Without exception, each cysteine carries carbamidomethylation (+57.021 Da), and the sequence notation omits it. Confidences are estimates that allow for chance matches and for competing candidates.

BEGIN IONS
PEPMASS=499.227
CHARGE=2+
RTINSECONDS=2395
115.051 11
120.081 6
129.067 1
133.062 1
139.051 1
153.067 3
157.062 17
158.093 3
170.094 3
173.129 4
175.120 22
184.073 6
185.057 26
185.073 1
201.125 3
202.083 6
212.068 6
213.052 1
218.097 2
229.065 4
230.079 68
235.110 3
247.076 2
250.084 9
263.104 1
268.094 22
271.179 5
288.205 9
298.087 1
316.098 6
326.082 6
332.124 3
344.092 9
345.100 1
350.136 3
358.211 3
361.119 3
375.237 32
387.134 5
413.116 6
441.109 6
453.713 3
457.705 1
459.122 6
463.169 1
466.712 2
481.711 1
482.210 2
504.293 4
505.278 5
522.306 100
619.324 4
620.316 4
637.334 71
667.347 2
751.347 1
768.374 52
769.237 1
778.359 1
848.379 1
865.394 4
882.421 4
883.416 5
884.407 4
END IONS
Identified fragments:
mz,ion
175.120,y1 +R
288.205,y2 +I
375.237,y3 +S
522.306,y4 +F
637.334,y5 +D
768.374,y6 +M
882.421,y7 +N
230.079,b2 +N[+0.9840]N
361.119,b3 +M
158.093,y1-NH3
271.179,y2-NH3
358.211,y3-NH3
504.293,y4-H2O
505.278,y4-NH3
619.324,y5-H2O
751.347,y6-NH3
865.394,y7-NH3
212.068,b2-H2O
213.052,b2-NH3
344.092,b3-NH3
459.122,b4-NH3
202.083,a2
173.129,int SI-CO
201.125,int SI
235.110,int FS
247.076,int MD
263.104,int DF
332.124,int DFS-H2O
350.136,int DFS
120.081,imm. F
Shortlist:
* N[+0.9840]NMDFSIR, probability 75%
* NN[+0.9840]MDFSIR, probability 25%
Same sequence; the site is what is uncertain.
Measured neutral mass: 996.439 Da

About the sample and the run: Sample from Homo sapiens. Protein digestion was performed with trypsin. How were the ions fragmented? By HCD.